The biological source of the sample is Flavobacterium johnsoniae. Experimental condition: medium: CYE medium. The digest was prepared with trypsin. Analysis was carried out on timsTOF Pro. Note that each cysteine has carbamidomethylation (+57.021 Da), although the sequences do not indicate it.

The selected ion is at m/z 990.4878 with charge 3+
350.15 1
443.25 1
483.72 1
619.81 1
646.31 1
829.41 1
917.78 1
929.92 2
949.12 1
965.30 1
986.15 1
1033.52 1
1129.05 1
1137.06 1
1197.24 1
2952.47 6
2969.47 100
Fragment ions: 829.41 is y7, 483.72 is y8++, 646.31 is y11++, 1137.06 is y20-H2O++, 2969.47 is p
Peptide call: SIHNGGIEVTEIIDVTPMPHN(deam)GCRPPK [low, 40%]
Observed mass: 2968.442 Da